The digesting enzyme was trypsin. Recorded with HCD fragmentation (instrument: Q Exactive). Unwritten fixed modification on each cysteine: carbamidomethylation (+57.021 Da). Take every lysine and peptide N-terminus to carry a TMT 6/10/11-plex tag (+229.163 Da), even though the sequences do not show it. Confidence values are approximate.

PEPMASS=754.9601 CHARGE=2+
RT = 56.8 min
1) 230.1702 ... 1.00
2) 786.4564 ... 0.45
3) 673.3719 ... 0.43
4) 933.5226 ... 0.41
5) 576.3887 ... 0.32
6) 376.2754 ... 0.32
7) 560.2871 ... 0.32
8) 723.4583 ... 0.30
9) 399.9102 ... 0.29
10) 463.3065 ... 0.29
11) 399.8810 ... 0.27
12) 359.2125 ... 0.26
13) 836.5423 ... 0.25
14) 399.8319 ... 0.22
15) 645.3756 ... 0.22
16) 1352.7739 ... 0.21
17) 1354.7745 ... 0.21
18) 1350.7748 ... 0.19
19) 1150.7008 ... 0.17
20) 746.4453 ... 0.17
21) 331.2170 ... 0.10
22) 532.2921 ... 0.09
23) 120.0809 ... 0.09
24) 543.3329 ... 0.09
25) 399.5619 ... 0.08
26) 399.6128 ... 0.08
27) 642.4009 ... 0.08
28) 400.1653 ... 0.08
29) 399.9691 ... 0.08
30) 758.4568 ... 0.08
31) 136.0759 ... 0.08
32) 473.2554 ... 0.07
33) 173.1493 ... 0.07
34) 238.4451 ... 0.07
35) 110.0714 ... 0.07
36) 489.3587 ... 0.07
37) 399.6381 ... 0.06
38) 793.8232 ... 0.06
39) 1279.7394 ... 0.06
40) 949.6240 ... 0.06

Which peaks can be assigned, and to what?
tag ion 230.1702, b5 786.4564, b4 673.3719, b6 933.5226, y3 576.3887, y1 376.2754, b3 560.2871, y4 723.4583, y2 463.3065, b1 359.2125, y5 836.5423, a4 645.3756, y8 1150.7008, parent-NH3 2+ 746.4453, a1 331.2170, a3 532.2921, imm(F) 120.0809, a5 758.4568, b2 473.2554, y6 949.6240

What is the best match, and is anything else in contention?
ENSLLFLSK
Confidence: 0.99
Also possible: none

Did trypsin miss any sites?
Missed sites: 0.

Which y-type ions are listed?
y1, y2, y3, y4, y5, y6 and y8.

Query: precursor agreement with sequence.
The m/z should be 754.9581 in theory, so the error is +2.7 ppm.

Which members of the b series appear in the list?
b1, b2, b3, b4, b5 and b6.